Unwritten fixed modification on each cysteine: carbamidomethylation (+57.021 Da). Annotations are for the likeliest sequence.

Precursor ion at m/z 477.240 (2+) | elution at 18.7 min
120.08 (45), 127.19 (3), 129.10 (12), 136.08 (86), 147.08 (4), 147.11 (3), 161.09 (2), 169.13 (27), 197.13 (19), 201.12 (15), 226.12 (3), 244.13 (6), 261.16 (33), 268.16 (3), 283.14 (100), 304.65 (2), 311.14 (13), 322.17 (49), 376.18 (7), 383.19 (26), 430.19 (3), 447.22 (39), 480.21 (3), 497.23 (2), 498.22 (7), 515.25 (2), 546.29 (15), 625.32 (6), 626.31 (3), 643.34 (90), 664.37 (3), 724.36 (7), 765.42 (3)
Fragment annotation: immonium F = 120.08, y1-H2O = 129.10, immonium Y = 136.08, y1 = 147.11, int. PV-CO = 169.13, int. PV = 197.13, y2-NH3 = 244.13, y2 = 261.16, int. PVA = 268.16, a2 = 283.14, b2 = 311.14, y6^2+ = 322.17, y3 = 376.18, int. PVAD = 383.19, y4-NH3 = 430.19, y4 = 447.22, y5 = 546.29, y6-H2O = 625.32, y6-NH3 = 626.31, y6 = 643.34
Candidate: YFPVADNK
Match confidence: secure, 99%
Runners-up: -
Calculated monoisotopic mass: 952.4654 Da | Order taken from the database: Y1-F2

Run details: Peptides were produced with trypsin as the protease. How were the ions fragmented? By HCD.